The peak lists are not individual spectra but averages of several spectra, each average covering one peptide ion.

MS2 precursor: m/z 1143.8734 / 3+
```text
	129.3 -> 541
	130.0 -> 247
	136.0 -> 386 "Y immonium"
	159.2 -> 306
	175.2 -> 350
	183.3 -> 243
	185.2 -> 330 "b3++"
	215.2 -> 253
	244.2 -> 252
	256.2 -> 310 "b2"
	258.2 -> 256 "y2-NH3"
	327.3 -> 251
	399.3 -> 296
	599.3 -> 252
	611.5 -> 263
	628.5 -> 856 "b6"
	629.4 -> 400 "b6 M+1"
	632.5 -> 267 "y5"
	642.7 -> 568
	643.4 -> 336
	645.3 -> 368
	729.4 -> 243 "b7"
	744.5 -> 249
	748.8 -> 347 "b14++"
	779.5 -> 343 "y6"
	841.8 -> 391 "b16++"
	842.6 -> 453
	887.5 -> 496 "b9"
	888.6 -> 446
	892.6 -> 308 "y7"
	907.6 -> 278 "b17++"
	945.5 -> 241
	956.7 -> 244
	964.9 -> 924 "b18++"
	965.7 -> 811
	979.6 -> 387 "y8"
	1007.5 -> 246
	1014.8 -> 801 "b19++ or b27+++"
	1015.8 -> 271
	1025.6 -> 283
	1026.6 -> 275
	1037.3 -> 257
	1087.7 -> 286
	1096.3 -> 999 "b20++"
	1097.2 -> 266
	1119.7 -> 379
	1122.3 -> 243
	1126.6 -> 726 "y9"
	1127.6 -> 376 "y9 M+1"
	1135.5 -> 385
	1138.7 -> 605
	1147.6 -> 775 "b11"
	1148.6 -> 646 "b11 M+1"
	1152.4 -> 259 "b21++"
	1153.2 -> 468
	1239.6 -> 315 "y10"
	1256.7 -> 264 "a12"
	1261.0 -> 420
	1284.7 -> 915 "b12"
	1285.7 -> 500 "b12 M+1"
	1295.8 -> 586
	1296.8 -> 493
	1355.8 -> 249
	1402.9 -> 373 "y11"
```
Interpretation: RVLSGDTGTPYHPDADMDVYIFSLFNENQK (almost certain)
Mods: none | Chemical formula: C152H225N39O50S | Theoretical neutral mass: 3428.5983 Da | Explained intensity: 52% | Bonds covered: 18 of 29

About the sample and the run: The sample was sourced from Zea mays. Fragmentation = HCD. Expect fragment mass errors of up to 0.5 m/z.